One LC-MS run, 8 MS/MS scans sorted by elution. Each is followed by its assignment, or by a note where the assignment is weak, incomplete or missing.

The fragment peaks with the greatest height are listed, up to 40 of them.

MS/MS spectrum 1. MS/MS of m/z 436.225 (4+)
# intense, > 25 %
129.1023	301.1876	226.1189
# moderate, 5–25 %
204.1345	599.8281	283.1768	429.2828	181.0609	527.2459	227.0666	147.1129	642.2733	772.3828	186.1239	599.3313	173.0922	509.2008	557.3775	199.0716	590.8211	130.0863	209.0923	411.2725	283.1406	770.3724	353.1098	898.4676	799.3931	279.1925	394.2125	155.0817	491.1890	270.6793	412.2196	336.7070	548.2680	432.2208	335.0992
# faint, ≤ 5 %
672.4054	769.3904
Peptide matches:
1) EDGNKPGKEDN[Deamidated]KKPGK [0.99]
PTMs: deamidation on N11 | Elemental formula: C72H120N22O28 | Protein match: Immunoglobulin G-binding protein A (spa, P38507) | Neutral mass: 1740.871 Da
Peaks accounted for: y1-H2O+ 129.10 | y3+ 301.19 | y2+ 204.13 | y11++ 599.83 | y3-H2O+ 283.18 | y4+ 429.28 | int PGKED 527.25 | b2-H2O+ 227.07 | y1+ 147.11 | int PGKEDN[Deamidated] 642.27 | y2-H2O+ 186.12 | y5+ 557.38 | y11-H2O++ 590.82 | y1-NH3+ 130.09 | y4-H2O+ 411.27 | y8-H2O+ 898.47 | y5++ 279.19 | y5-NH3++ 270.68 | int PGKE 412.22 | y6++ 336.71 | y6+ 672.41

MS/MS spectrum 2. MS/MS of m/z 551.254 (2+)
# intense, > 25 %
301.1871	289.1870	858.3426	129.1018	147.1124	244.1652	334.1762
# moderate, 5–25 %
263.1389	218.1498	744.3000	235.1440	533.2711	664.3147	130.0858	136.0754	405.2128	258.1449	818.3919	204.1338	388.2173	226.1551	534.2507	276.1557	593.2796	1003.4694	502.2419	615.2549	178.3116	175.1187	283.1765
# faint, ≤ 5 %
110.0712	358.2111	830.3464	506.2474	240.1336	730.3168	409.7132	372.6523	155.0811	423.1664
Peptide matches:
1) M[Oxidation]T[Dehydrated]QQQENPK [0.55]
2) M[Oxidation]TQQQE[Dehydrated]NPK [0.30]
The site of the modification is ambiguous.
Protein match: Protein flightless-1 homolog (FLII, Q13045) | Neutral mass: 1100.493 Da
Peaks accounted for for the first candidate: b7+ 858.34 | y1-H2O+ 129.10 | y1+ 147.11 | y2+ 244.17 | b6+ 744.30 | y1-NH3+ 130.09 | y2-H2O+ 226.16 | b5+ 615.25 | y3+ 358.21 | a7+ 830.35

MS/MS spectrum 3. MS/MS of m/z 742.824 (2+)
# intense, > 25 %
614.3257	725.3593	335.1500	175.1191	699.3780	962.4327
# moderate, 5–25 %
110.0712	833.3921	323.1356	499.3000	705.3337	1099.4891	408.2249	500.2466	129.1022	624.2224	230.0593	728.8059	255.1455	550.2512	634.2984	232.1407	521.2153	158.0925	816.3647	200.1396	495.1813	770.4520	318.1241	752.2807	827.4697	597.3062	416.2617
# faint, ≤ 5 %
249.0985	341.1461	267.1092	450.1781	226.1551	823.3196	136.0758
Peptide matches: unknown
Neutral mass: 1483.633 Da

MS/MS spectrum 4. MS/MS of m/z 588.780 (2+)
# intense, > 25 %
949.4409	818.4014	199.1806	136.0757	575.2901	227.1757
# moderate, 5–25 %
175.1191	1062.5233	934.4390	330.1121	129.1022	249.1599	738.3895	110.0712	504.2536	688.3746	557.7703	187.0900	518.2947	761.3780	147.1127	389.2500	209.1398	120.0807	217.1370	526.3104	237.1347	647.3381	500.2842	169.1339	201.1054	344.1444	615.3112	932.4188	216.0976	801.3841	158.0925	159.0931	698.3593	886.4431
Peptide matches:
1) MID[Dehydrated]M[Oxidation]LAANSGR [0.90]
PTMs: dehydration on D3 and oxidation on M4 | Elemental formula: C47H81N15O16S2 | Protein match: Probable ATP-dependent RNA helicase DDX46 (DDX46, Q7L014) | Neutral mass: 1175.545 Da
Peaks accounted for: y6+ 575.29 | y1+ 175.12 | y5+ 504.25 | y7+ 688.37 | a2+ 217.14 | y9+ 932.42 | y1-NH3+ 158.09

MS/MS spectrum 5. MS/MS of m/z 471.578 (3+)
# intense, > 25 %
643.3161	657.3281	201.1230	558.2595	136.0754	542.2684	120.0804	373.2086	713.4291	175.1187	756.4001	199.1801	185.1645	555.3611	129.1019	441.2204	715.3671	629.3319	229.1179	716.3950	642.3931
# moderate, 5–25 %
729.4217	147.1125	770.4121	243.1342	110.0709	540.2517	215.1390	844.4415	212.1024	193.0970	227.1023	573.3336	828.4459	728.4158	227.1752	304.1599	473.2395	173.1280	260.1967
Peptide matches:
1) M[Oxidation]LLDS[Dehydrated]VLTTHER [0.45]
2) M[Oxidation]LLD[Dehydrated]SVLTTHER [0.45]
The site of the modification is ambiguous.
Protein match: Large ribosomal subunit protein mL48 (MRPL48, Q96GC5) | Neutral mass: 1411.712 Da
Peaks accounted for for the first candidate: y5+ 643.32 | b6+ 657.33 | b5+ 558.26 | y4+ 542.27 | y1+ 175.12 | y6+ 756.40 | y3+ 441.22 | a6+ 629.33 | b7+ 770.41 | imm H 110.07 | b5-H2O+ 540.25 | y2+ 304.16

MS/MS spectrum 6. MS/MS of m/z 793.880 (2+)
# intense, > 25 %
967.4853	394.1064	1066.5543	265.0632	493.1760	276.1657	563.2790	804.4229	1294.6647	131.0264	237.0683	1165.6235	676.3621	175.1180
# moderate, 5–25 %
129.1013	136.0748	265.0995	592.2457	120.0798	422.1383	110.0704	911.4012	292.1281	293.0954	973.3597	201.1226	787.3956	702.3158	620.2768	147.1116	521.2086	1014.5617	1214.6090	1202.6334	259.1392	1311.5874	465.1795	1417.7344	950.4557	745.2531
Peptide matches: no confident match
Neutral mass: 1585.745 Da

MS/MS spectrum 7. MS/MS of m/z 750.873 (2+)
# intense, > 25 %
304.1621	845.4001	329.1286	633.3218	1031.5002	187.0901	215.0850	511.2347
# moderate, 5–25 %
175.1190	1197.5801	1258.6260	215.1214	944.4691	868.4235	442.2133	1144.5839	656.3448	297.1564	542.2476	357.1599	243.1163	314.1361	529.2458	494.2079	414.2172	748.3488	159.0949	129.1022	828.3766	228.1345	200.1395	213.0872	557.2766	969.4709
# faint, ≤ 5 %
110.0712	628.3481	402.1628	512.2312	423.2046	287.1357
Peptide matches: unassigned
Neutral mass: 1499.731 Da

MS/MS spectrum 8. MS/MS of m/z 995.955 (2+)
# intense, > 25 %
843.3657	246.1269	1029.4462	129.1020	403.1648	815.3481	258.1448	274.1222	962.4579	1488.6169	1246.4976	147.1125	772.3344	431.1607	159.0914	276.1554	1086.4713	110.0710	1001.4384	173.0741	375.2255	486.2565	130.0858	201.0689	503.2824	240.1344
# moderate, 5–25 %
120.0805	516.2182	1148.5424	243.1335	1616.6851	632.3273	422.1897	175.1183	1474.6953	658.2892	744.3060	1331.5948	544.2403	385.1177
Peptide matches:
1) M[Oxidation]VS[Dehydrated]DINNAWGC[Carbamidomethyl]LEQVEK [0.45]
2) M[Oxidation]VSD[Dehydrated]INNAWGC[Carbamidomethyl]LEQVEK [0.40]
The site of the modification is ambiguous.
Protein match: Alpha-actinin-1 (ACTN1, P12814) | Neutral mass: 1989.895 Da
Peaks accounted for for the first candidate: b8+ 843.37 | int C[Carbamidomethyl]L-CO 246.13 | b9+ 1029.45 | y1-H2O+ 129.10 | a4+ 403.16 | y2-H2O+ 258.14 | int C[Carbamidomethyl]L 274.12 | y8+ 962.46 | b13+ 1488.62 | b11+ 1246.50 | y1+ 147.11 | b7+ 772.33 | b4+ 431.16 | imm W 159.09 | y2+ 276.16 | b10+ 1086.47 | y3+ 375.23 | y4-NH3+ 486.26 | y1-NH3+ 130.09 | y4+ 503.28 | y9+ 1148.54 | int LE 243.13 | b14+ 1616.69 | y5+ 632.33 | b6+ 658.29 | b5+ 544.24

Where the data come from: Source organism: Homo sapiens. The sample: strain: HEK293T; material: cells; genotype: overexpression of Flag-tagged Amuc_2172; treatment: bait: Flag-Amuc_2172; extract: anti-Flag immunoprecipitation. Digestion of the proteins employed trypsin. Setup: Orbitrap Fusion Lumos, HCD.